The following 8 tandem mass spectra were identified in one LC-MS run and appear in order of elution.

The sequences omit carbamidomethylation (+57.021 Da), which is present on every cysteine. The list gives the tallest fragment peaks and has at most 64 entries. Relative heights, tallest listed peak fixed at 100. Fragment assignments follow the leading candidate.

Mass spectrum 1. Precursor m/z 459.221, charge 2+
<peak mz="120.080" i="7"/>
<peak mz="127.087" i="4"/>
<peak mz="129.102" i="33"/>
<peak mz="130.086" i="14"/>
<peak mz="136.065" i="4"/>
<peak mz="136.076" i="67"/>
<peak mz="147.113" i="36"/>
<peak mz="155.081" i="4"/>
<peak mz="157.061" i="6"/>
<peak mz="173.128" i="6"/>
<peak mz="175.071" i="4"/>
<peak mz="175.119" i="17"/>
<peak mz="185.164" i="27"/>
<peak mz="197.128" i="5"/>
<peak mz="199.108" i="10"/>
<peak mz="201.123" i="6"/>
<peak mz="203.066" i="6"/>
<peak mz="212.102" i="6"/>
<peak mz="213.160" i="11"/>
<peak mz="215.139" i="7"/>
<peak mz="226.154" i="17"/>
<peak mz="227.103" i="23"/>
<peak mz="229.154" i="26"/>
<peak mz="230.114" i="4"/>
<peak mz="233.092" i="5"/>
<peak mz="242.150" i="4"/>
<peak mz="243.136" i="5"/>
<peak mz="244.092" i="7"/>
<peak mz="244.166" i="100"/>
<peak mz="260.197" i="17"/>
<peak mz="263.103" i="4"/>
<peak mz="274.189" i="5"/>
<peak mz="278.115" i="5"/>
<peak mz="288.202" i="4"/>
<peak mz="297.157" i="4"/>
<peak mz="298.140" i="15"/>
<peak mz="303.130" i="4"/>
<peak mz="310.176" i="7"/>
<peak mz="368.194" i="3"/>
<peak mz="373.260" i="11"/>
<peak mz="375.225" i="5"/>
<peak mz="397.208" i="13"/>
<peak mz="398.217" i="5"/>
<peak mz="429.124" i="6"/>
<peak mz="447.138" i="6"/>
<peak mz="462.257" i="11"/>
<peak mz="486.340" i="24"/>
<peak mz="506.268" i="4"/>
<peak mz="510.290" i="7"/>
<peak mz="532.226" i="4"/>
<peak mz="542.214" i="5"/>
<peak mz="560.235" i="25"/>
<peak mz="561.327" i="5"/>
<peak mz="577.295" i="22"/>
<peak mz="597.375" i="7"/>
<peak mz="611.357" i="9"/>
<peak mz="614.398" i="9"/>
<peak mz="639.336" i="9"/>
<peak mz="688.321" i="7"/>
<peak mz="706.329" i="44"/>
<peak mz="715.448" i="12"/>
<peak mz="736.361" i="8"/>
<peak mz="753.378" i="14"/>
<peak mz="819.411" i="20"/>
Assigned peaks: y(1) +K = 147.113; y(2) +P = 244.166; y(4) +FD = 506.268; y(5) +A = 577.295; y(6) +E = 706.329; b(3) +GGP = 212.102; y(1)-H2O = 129.102; y(1)-NH3 = 130.086; y(2)-H2O = 226.154; y(6)-H2O = 688.321; internal-PEA = 298.140; internal-PEAFD = 560.235; imm F = 120.080
Putative IDs:
1. GGPEAFDPK | near certain, 99%
Calculated mass: 916.4290 Da
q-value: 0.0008
Looks chimeric with: YNELSYK, charge 2, m/z 458.72; its peaks: b(2) = 278.115; y(2) = 310.176; y(3) = 397.208; y(4) = 510.290; y(5) = 639.336; y(6) = 753.378

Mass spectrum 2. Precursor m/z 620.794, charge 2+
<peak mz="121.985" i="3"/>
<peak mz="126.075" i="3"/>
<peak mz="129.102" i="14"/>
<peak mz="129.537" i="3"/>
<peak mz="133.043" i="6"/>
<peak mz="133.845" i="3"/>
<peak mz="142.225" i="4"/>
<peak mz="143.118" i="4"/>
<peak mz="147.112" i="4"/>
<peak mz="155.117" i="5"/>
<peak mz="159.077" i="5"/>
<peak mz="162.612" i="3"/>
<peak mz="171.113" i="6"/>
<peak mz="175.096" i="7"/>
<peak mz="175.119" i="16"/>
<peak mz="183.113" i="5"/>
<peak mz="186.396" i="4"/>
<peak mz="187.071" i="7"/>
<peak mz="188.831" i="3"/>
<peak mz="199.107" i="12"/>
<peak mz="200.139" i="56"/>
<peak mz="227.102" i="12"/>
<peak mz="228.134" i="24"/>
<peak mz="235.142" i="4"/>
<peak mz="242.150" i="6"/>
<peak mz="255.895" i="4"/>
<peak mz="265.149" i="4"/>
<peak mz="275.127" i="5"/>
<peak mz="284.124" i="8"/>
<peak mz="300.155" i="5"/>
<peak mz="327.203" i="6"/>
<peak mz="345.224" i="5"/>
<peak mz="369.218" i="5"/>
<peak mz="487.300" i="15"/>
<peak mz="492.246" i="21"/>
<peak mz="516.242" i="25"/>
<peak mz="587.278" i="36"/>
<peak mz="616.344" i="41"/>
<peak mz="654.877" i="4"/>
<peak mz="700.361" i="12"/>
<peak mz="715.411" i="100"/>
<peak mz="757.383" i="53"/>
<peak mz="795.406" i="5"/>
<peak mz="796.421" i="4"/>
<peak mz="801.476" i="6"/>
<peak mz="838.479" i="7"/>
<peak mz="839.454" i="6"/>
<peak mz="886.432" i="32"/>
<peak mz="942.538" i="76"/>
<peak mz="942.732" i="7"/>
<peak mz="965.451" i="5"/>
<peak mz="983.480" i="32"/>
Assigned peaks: y(1) +R = 175.119; y(4) +PED = 516.242; y(5) +A = 587.278; y(6) +L = 700.361; y(7) +G = 757.383; y(8) +E = 886.432; y(9) +P = 983.480; y(9)²⁺ = 492.246; b(2) +AD = 187.071; a(2) = 159.077; internal-GLA = 242.150; internal-DAP = 284.124; internal-EGL = 300.155
Putative IDs:
1. ADAPEGLAPEDR | near certain, 99%
Calculated mass: 1239.5731 Da
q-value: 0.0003

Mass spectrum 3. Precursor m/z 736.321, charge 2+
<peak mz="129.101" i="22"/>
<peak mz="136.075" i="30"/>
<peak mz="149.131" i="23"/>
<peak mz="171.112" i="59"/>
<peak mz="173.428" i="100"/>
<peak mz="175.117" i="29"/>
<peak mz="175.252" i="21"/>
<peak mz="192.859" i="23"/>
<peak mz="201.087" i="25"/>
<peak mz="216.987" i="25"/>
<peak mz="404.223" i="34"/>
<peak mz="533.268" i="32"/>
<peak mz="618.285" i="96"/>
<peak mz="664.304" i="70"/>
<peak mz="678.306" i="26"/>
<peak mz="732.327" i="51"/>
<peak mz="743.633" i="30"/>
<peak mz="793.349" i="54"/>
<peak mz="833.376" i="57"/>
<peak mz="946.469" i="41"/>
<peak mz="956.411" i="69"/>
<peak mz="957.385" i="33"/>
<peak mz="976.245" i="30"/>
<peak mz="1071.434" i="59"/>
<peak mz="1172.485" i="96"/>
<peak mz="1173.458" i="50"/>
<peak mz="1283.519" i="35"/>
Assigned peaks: y(1) +R = 175.117; y(3) +TQ = 404.223; y(4) +E = 533.268; y(5) +M = 664.304; y(6) +E = 793.349; y(7) +Y = 956.411; y(8) +D = 1071.434; y(9) +T = 1172.485; b(2) +VA = 171.112; y(10)-H2O = 1283.519; internal-AE = 201.087; imm Y = 136.075
Putative IDs:
1. VAETDYEMETQR | near certain, 99%
Calculated mass: 1470.6297 Da
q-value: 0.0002

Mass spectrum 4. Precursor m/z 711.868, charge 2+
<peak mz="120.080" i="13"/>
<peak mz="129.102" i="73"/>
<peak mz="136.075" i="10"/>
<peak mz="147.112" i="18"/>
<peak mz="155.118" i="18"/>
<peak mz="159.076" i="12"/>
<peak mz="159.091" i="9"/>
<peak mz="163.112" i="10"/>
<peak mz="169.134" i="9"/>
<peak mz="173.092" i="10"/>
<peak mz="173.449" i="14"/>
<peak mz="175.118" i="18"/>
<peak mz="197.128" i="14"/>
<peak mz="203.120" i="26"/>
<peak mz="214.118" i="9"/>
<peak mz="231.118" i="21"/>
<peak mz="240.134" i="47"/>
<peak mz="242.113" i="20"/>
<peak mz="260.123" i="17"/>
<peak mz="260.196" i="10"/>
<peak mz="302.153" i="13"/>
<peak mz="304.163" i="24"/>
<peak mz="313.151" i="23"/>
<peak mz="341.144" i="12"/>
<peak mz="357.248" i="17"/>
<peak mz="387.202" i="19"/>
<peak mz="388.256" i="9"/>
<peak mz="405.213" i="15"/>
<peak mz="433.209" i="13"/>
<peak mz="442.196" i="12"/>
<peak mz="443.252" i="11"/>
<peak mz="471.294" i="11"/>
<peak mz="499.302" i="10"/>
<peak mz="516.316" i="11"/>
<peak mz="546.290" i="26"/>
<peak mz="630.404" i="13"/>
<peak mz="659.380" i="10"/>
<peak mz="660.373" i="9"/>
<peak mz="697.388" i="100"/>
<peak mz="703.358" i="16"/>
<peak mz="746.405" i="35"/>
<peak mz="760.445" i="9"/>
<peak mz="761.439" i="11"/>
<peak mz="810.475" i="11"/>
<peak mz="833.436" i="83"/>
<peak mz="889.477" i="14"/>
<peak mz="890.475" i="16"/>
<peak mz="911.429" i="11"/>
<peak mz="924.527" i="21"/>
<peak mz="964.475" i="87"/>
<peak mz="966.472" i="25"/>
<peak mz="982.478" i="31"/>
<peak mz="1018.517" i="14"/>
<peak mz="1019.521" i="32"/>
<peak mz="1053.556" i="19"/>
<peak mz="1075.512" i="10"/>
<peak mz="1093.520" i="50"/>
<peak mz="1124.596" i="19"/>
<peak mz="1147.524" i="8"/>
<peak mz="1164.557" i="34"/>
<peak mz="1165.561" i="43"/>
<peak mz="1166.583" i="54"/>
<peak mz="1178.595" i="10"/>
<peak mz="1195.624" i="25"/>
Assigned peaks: y(1) +K = 147.112; y(2) +I = 260.196; y(3) +Q = 388.256; y(4) +Q = 516.316; y(6) +MI = 760.445; y(7) +E = 889.477; y(8) +E = 1018.517; b(3) +EKF = 405.213; y(1)-H2O = 129.102; b(2)-H2O = 240.134; b(3)-H2O = 387.202; p-NH3²⁺ = 703.358; imm F = 120.080; y(7) isotope = 890.475
Putative IDs:
1. EKFEEMIQQIK | very likely, 90%
Calculated mass: 1421.7225 Da
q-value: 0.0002

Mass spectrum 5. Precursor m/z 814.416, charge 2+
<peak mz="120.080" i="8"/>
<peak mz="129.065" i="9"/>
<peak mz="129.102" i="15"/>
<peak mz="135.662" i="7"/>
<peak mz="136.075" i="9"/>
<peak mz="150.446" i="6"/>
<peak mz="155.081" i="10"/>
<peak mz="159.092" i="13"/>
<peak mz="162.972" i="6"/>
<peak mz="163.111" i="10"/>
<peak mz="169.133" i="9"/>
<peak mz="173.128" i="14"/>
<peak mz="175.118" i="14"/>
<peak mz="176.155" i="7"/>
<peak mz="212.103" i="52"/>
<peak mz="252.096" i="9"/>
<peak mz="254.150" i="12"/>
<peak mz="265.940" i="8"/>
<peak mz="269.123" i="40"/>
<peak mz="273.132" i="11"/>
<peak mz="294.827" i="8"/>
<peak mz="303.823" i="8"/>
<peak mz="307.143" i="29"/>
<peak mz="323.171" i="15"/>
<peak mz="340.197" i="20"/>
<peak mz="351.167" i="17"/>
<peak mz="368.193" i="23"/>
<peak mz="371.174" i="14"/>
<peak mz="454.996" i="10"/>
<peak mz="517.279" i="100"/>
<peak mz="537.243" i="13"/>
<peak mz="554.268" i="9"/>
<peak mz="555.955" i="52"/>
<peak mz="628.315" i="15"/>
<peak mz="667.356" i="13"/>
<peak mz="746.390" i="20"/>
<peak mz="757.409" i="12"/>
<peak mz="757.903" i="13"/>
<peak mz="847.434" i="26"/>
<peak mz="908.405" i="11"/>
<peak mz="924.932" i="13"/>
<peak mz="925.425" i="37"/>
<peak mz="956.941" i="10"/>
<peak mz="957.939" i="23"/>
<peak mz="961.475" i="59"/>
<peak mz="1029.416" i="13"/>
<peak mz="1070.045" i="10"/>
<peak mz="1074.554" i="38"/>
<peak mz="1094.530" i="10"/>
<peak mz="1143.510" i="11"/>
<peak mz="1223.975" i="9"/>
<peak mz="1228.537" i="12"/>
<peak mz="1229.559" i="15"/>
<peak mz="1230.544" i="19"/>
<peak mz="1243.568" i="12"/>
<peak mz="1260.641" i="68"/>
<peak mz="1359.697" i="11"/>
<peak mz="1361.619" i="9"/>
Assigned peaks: y(2) +CK = 307.143; y(4) +PL = 517.279; y(6) +TQ = 746.390; y(7) +T = 847.434; y(8) +N = 961.475; y(9) +L = 1074.554; y(10) +W = 1260.641; y(11) +V = 1359.697; b(2) +NP = 212.103; b(3) +G = 269.123; b(4) +V = 368.193; b(5) +W = 554.268; b(6) +L = 667.356; y(1)-H2O = 129.102; y(5)-NH3 = 628.315; b(3)-NH3 = 252.096; b(4)-NH3 = 351.167; b(5)-NH3 = 537.243; b(10)-NH3 = 1094.530; a(4) = 340.197; internal-PG = 155.081; internal-PGV = 254.150; internal-PLC = 371.174; imm W = 159.092
Putative IDs:
1. NPGVWLNTTQPLCK | near certain, 99%
Calculated mass: 1626.8188 Da
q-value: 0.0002

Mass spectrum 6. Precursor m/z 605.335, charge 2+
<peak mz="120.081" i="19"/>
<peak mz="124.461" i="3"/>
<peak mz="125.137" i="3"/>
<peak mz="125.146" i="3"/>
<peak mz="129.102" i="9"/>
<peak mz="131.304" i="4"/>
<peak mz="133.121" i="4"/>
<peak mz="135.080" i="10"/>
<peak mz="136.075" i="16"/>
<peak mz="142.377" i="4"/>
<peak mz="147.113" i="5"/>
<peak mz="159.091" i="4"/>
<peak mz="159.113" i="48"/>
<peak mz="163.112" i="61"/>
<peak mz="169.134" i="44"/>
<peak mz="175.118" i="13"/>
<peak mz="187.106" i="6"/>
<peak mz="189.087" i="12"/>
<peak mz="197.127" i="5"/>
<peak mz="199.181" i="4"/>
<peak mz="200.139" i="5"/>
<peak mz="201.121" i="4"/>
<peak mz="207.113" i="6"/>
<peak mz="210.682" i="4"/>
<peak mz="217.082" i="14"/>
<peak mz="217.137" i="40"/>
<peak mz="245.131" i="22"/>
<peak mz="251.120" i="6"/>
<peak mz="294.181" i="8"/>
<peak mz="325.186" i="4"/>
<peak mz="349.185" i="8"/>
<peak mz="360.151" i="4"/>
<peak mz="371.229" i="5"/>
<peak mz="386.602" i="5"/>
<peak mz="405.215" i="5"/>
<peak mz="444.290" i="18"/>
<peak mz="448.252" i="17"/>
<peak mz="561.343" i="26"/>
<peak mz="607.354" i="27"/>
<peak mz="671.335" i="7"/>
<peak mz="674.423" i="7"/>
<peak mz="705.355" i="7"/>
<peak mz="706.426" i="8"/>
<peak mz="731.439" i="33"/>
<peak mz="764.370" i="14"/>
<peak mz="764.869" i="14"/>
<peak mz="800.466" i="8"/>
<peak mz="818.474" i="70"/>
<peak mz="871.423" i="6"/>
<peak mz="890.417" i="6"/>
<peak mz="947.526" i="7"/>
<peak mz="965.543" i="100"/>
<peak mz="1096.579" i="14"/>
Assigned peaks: y(1) +R = 175.118; y(3) +SS = 349.185; y(4) +V = 448.252; y(5) +L = 561.343; y(6) +L = 674.423; y(7) +G = 731.439; y(8) +S = 818.474; y(9) +F = 965.543; y(10) +M = 1096.579; b(2) +LM = 245.131; y(8)-H2O = 800.466; y(9)-H2O = 947.526; a(2) = 217.137; internal-VS-CO = 159.113; internal-VS = 187.106; internal-SGLL = 371.229; internal-FSGL = 405.215; imm F = 120.081
Putative IDs:
1. LMFSGLLVSSR | near certain, 99%
Calculated mass: 1208.6587 Da
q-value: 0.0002

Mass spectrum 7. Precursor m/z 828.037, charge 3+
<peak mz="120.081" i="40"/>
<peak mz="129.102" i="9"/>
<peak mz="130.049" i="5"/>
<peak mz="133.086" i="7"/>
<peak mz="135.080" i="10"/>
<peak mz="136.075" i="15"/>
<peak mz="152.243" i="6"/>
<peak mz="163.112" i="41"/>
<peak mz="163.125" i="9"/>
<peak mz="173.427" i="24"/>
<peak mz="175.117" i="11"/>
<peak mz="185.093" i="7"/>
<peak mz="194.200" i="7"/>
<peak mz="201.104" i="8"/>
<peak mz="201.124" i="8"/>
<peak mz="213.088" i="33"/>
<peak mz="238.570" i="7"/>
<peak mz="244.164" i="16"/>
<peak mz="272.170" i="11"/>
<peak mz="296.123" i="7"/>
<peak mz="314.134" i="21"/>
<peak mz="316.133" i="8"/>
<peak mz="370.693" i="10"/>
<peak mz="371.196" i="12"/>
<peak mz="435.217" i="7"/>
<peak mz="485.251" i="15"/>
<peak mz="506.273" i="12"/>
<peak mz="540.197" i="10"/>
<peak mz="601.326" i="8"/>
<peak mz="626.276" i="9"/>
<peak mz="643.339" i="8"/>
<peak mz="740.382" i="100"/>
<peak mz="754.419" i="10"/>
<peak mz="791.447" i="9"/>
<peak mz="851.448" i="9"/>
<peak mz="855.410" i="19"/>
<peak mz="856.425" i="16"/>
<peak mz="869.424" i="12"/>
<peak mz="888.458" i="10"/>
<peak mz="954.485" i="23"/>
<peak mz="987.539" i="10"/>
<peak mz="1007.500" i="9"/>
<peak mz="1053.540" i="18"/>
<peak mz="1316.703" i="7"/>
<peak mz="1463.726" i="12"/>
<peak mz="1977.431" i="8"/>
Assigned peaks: y(1) +R = 175.117; y(2) +P = 272.170; y(4) +SF = 506.273; y(5) +H = 643.339; y(6) +P = 740.382; y(6)²⁺ = 370.693; y(7) +D = 855.410; y(8) +V = 954.485; y(9) +V = 1053.540; b(5)-H2O = 540.197; a(3) = 314.134; internal-DP-CO = 185.093; internal-DP = 213.088; internal-PMS = 316.133; imm F = 120.081
Putative IDs:
1. EDPDTPMSFFDFVVDPHSFPR | very likely, 90%
Calculated mass: 2481.0947 Da
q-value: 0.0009

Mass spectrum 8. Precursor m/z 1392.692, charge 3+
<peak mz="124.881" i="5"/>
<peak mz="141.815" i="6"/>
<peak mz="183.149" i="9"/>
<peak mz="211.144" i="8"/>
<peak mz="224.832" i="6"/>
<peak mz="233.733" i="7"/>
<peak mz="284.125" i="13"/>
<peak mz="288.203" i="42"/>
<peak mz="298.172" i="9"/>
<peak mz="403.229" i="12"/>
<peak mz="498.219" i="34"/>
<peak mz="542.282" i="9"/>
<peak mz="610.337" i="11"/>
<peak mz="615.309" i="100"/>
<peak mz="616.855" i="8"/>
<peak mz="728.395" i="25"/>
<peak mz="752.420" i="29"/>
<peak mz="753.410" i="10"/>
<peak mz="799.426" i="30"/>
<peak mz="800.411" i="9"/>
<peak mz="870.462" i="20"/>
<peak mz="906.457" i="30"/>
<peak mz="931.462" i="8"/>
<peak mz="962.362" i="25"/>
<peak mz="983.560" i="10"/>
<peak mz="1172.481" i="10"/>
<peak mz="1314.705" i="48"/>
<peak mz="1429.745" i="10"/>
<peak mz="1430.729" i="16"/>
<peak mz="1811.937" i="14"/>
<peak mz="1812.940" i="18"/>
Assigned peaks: y(2) +IR = 288.203; y(3) +D = 403.229; y(5) +PD = 615.309; y(6) +L = 728.395; y(7) +A = 799.426; y(8) +A = 870.462; y(9) +L = 983.560; y(12) +PSF = 1314.705; y(13) +D = 1429.745; y(17) = 1811.937; y(17)²⁺ = 906.457; b(5) = 542.282; b(7) +PL = 752.420; internal-PL-CO = 183.149; internal-PL = 211.144; internal-PEG = 284.125; internal-PEGVD = 498.219; y(17) isotope = 1812.940
Putative IDs:
1. GILEEPLPSTSSEEEDPLAGISLPEGVDPSFLAALPDDIR | very likely, 90%
Calculated mass: 4175.0685 Da
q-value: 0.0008

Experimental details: Taxon: Homo sapiens. Sample details: strain: HEK293T; material: cells; genotype: 3x-FLAG empty vector; treatment: anti-FLAG pull-down; extract: anti-FLAG immunoprecipitation. Peptides were produced with trypsin as the protease. Spectra were acquired by HCD fragmentation; the instrument was Orbitrap Fusion.